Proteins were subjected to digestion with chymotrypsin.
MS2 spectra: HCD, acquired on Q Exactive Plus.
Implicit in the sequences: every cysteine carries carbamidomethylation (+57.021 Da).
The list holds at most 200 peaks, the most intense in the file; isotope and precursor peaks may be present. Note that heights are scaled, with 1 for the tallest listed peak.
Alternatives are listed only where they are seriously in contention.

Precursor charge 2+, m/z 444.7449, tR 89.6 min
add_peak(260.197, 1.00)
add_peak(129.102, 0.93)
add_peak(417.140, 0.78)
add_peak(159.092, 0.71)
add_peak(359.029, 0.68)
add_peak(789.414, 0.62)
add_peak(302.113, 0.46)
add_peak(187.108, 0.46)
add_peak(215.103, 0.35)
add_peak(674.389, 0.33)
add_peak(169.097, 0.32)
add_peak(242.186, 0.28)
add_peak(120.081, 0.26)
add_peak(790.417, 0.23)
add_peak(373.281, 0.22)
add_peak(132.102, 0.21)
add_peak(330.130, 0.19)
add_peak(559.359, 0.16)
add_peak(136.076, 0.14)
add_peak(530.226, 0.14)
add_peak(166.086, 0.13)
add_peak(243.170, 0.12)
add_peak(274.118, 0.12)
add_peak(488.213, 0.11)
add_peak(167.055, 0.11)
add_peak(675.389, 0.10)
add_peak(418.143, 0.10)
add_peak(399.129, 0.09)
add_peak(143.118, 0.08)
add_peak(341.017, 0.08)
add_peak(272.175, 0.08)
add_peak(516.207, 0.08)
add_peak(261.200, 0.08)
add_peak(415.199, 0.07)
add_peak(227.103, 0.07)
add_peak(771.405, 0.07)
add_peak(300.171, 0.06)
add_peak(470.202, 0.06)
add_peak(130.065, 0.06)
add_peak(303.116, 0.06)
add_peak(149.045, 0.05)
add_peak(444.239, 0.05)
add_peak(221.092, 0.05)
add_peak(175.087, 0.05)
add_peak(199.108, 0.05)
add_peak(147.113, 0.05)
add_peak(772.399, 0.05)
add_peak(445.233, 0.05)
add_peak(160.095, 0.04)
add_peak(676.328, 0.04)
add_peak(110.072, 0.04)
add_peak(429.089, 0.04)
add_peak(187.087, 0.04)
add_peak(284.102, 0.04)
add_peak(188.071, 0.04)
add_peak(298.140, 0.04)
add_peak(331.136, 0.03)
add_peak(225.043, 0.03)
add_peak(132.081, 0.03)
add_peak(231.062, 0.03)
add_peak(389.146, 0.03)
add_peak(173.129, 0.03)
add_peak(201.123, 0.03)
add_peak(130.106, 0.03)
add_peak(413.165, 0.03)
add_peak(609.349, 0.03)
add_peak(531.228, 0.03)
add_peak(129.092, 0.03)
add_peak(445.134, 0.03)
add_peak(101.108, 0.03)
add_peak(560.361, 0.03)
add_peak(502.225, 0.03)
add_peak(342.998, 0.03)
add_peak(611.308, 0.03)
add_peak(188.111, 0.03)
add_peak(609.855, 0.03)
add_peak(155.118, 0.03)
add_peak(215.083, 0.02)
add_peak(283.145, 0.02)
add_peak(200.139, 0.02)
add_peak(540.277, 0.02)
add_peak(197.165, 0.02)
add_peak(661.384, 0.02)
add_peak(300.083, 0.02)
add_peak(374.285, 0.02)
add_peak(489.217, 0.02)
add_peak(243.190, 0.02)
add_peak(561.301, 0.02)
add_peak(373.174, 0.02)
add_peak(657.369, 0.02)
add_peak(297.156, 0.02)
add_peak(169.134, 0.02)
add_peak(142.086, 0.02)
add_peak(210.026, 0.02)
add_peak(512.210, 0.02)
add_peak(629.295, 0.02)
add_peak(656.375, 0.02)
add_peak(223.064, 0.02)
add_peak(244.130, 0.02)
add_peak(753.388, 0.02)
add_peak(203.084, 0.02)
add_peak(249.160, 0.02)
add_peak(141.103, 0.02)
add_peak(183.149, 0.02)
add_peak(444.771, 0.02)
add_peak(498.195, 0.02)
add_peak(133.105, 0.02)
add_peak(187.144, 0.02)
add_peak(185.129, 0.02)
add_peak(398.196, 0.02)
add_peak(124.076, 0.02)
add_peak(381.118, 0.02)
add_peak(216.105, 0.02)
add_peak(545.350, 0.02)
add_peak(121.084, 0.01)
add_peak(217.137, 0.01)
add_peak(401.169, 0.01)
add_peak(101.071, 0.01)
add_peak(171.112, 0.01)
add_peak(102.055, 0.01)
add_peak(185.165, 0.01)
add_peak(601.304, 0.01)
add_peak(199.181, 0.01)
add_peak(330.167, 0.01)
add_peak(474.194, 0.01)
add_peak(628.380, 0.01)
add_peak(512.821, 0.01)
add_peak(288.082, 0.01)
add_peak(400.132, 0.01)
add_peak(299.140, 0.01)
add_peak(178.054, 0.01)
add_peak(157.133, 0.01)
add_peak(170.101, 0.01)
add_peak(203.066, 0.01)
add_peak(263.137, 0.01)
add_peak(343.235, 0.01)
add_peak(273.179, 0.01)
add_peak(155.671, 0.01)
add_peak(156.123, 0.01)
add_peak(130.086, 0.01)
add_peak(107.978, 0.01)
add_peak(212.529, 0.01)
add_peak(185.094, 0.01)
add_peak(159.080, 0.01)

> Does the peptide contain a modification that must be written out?
No modification to report.

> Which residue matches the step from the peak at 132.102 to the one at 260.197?
The peaks are 128.095 apart, matching lysine (K) with residue mass 128.095.

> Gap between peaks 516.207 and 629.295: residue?
The interval measures 113.088 and matches leucine or isoleucine (L/I), residue mass 113.084.

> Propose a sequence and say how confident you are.
VDDWIKL - 99%

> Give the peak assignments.
y1+ at 132.10, y2+ at 260.20, y3+ at 373.28, y4+ at 559.36, y5+ at 674.39, y6+ at 789.41, b2+ at 215.10, b3+ at 330.13, b4+ at 516.21, b5+ at 629.30, y2-H2O+ at 242.19, y2-NH3+ at 243.17, y5-H2O+ at 656.38, y6-H2O+ at 771.41, b4-H2O+ at 498.20, a2+ at 187.11, a4+ at 488.21, internal DD-CO at 203.07, internal DD at 231.06, internal WI-CO at 272.18, internal DW-CO at 274.12, internal WI at 300.17, internal DW at 302.11, internal DWI at 415.20, internal DDW at 417.14, internal DDWI at 530.23, imm K at 101.11, imm W at 159.09, y1+ M+1 at 133.11, imm W M+1 at 160.10, a2+ M+1 at 188.11, b2+ M+1 at 216.11, y2-H2O+ M+1 at 243.19, y2+ M+1 at 261.20, internal WI-CO M+1 at 273.18, internal DW M+1 at 303.12, b3+ M+1 at 331.14, y3+ M+1 at 374.29, internal DDW M+1 at 418.14, a4+ M+1 at 489.22, internal DDWI M+1 at 531.23, y4+ M+1 at 560.36, y5+ M+1 at 675.39, y6+ M+1 at 790.42

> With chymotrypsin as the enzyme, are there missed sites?
1 left uncut: after W4.

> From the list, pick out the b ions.
b2, b3, b4 and b5.

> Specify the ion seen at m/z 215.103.
For m/z 215.103, the assignment is b2+: the first 2 residues (VD), charge 1+.

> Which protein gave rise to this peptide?
ATP-dependent RNA helicase A (DHX9, Q08211), residues 1084 to 1090.